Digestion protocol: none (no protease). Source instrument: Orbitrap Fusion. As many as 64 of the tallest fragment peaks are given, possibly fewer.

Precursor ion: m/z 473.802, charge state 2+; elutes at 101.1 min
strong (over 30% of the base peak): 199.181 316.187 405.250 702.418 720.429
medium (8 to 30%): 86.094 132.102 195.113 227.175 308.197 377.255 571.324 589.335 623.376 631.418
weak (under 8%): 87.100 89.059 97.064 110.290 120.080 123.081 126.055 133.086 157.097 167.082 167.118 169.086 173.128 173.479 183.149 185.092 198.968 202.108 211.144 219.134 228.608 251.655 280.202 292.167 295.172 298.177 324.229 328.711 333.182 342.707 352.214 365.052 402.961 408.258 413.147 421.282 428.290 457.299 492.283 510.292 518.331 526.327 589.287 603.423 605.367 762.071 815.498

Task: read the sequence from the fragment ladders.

The precursor ion (m/z 473.802, charge 2+) has a neutral mass of 945.589 Da.

y ladder from the C-terminus, baseline water + proton = 19.018:
y1 132.102: +113.084 = L/I
y2 219.134: +87.032 = S
y3 316.187: +97.053 = P
y5 526.327: +210.140 = a gap, perhaps L/I + P
y6 623.376: +97.049 = P
y7 720.429: +97.053 = P
Last y -> MH+ (whole peptide): 226.17 = perhaps L/I + L/I

From a start of one proton (1.007), the b ions read from the N-terminal end:
b2 227.175: +226.168 = perhaps L/I + L/I
b3 324.229: +97.054 = P
b4 421.282: +97.053 = P
b5 518.331: +97.049 = P
b6 631.418: +113.087 = L/I
b8 815.498: +184.080 = a gap, perhaps P + S
Last b ion to MH+ minus water: 113.09 = L/I

Partial sequence: <gap 226.168>PPPLPSL. L = Leu or Ile.

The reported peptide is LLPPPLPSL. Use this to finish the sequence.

LL accounts for the 226.168 gap (calc. 226.168).
Its calculated mass is 945.590 Da, and the precursor gives 945.589.

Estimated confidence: confident, 99%
Labelled peaks: y1 = 132.102, internal-PS-CO = 157.097, internal-PS-H2O = 167.082, internal-PP-CO = 167.118, internal-LP-CO = 183.149, internal-PS = 185.092, internal-PP = 195.113, a2 = 199.181, internal-LP = 211.144, y2 = 219.134, b2 = 227.175, internal-PPP = 292.167, y3-H2O = 298.177, internal-LPP = 308.197, y3 = 316.187, b3 = 324.229, internal-LPPP = 405.250, b4 = 421.282, internal-PPLPS = 492.283, b5 = 518.331, y5 = 526.327, internal-PPPLPS = 589.335, a6 = 603.423, y6-H2O = 605.367, y6 = 623.376, b6 = 631.418, y7-H2O = 702.418, y7 = 720.429, b8 = 815.498